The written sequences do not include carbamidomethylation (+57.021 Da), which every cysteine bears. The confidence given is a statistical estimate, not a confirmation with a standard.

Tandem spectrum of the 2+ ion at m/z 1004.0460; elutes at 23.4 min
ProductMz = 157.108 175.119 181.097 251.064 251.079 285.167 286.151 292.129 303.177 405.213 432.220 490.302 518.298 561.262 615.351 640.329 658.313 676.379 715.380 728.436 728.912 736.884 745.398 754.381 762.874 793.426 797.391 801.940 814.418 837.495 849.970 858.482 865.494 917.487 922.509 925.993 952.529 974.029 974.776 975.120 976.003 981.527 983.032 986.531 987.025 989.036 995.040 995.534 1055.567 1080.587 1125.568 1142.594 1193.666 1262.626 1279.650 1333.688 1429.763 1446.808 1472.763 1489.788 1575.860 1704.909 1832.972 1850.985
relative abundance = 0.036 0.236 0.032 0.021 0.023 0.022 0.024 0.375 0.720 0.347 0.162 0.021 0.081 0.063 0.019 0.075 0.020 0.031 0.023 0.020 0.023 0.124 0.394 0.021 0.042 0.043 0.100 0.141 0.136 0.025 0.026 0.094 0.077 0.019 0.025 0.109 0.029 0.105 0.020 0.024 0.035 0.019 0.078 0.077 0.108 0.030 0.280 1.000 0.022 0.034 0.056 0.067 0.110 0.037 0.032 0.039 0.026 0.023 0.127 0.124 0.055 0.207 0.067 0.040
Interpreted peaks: 175.12 is y1 +R | 303.18 is y2 +Q | 432.22 is y3 +E | 561.26 is y4 +E | 814.42 is y6 +PR | 1055.57 is y8 +QI | 1142.59 is y9 +S | 1279.65 is y10 +H | 640.33 is y10²⁺ | 1489.79 is y12 +PL | 745.40 is y12²⁺ | 801.94 is y13²⁺ +L | 858.48 is y14²⁺ +I | 922.51 is y15²⁺ +Q | 292.13 is b2 +YQ | 405.21 is b3 +I | 518.30 is b4 +L | 615.35 is b5 +P | 728.44 is b6 +L | 865.49 is b7 +H | 952.53 is b8 +S | 1080.59 is b9 +Q | 1193.67 is b10 +I | 1575.86 is b13 +PRE | 1704.91 is b14 +E | 1832.97 is b15 +Q | 157.11 is y1-H2O | 285.17 is y2-H2O | 286.15 is y2-NH3 | 797.39 is y6-NH3 | 1125.57 is y9-NH3 | 1262.63 is y10-NH3 | 1472.76 is y12-NH3 | 736.88 is y12-NH3²⁺ | 793.43 is y13-NH3²⁺ | 849.97 is y14-NH3²⁺ | 490.30 is a4 | 837.50 is a7 | 995.04 is p-H2O²⁺ | 995.53 is p-NH3²⁺ | 676.38 is PLHSQI internal
Best candidate: YQILPLHSQIPREEQR [very strong]
Theoretical neutral mass: 2006.0698 Da
Error: +3.8 ppm
Explained intensity: 86%
Source protein: ATP-dependent RNA helicase A (DHX9, Q08211)
Protein positions: 681-696
Species: Homo sapiens
Measured neutral mass: 2006.077 Da
Order taken from the database: P11-R12

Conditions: The sample material stems from Homo sapiens. Sample details: strain: HEK293T; material: cells; treatment: control immunoprecipitation. enzyme=trypsin. Fragmentation = HCD.